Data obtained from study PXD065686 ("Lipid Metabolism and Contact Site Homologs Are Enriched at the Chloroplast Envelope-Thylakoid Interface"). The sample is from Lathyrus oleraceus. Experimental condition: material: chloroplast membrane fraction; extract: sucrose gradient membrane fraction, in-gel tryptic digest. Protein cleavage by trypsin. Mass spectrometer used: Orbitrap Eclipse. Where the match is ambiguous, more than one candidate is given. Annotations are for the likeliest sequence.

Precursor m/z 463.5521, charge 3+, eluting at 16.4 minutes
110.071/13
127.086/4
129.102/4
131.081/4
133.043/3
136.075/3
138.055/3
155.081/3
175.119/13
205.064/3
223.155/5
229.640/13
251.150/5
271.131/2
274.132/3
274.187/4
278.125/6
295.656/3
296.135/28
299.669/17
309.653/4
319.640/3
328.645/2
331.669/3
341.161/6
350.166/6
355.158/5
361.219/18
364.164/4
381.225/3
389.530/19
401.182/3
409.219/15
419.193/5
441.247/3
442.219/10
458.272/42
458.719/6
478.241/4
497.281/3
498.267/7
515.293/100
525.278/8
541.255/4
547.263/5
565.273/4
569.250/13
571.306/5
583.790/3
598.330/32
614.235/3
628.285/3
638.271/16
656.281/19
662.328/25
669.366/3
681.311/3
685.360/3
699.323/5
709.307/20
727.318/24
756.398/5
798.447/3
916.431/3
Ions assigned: y1 (175.119), y2 (274.187), y3 (361.219), y4 (458.272), y4++ (229.640), y5 (515.293), y6 (662.328), y6++ (331.669), y10++ (547.263), b3 (296.135), b4 (409.219), b5 (569.250), b6 (656.281), b6++ (328.645), b7 (727.318), b7++ (364.164), y4-NH3 (441.247), y5-H2O (497.281), y5-NH3 (498.267), y6-CH4SO (598.330), y6-CH4SO++ (299.669), y7-CH4SO (669.366), y8-CH4SO (756.398), y9-CH4SO (916.431), b3-H2O (278.125), b6-H2O (638.271), b6-H2O++ (319.640), b7-H2O (709.307), b7-H2O++ (355.158), a2 (131.081), a4 (381.225), a5 (541.255), a6 (628.285), a7 (699.323), parent-CH4SO+++ (442.219), int GP-CO (127.086), int GP (155.081), int M(+15.99)G (205.064), int HI-CO (223.155), int HI (251.150), immonium H (110.071), immonium C(cam) (133.043)
Sequences that fit:
1) SAHIC(+57.02)SAM(+15.99)GPSVR, 99%
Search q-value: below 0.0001; Source protein: Ribosomal protein (KIW84_074861, A0A9D4VTE2); Protein positions: 344-356; Taxon: Pisum sativum